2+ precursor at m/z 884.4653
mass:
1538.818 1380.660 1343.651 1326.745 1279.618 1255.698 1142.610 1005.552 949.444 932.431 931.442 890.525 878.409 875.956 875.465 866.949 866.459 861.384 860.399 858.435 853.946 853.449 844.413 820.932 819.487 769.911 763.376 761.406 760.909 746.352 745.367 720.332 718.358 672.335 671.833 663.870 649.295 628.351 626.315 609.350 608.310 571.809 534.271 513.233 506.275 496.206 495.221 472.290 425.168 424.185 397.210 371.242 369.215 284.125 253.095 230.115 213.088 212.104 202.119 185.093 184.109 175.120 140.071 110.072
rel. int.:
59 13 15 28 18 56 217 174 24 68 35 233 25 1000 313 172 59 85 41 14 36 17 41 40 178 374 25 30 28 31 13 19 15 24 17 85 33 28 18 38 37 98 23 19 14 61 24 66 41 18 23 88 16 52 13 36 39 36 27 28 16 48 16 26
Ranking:
1) QTPDALHDAPLHTPVR [secure]
Monoisotopic mass: 1766.9064 Da; Precursor error: +5.5 ppm; Intensity explained: 86%; Cleavages seen: 11 of 15; Protein match: glycine dehydrogenase (aminomethyl-transferring) (gcvPB, Q72C60)
Ions assigned: 110.07 (imm(H)); 175.12 (y1); 202.12 (a2); 212.10 (b2-18); 213.09 (b2-17); 230.12 (b2); 253.10 (internal HD); 284.13 (internal PDA); 371.24 (y3); 397.21 (internal PDAL); 424.19 (b4-18); 425.17 (b4-17); 472.29 (y4); 495.22 (b5-18); 496.21 (b5-17); 513.23 (b5); 534.27 (internal PDALH); 571.81 (y10^2); 608.31 (b6-18); 609.35 (y5); 626.32 (b6); 628.35 (y11^2); 649.30 (internal PDALHD); 663.87 (y12^2); 745.37 (b7-18); 746.35 (b7-17); 760.91 (y14-18^2); 761.41 (y14-18^2+i); 763.38 (b7); 769.91 (y14^2); 819.49 (y7); 860.40 (b8-18); 861.38 (b8-17); 875.47 (precursor-18^2); 875.96 (precursor-17^2); 878.41 (b8); 890.53 (y8); 949.44 (b9); 1005.55 (y9); 1142.61 (y10); 1255.70 (y11); 1279.62 (b12-17); 1326.75 (y12); 1380.66 (b13-17); 1538.82 (y14)

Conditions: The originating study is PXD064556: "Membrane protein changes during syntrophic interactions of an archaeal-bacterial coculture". The study's record names Nitratidesulfovibrio vulgaris str. Hildenborough and Methanococcus maripaludis S2. Sample details: material: whole cells; medium: CCMA medium, anaerobic, 37 °C; time: stationary phase. Peptides were generated by digestion with trypsin. Precursors were fragmented using HCD; instrument: Orbitrap Exploris 480.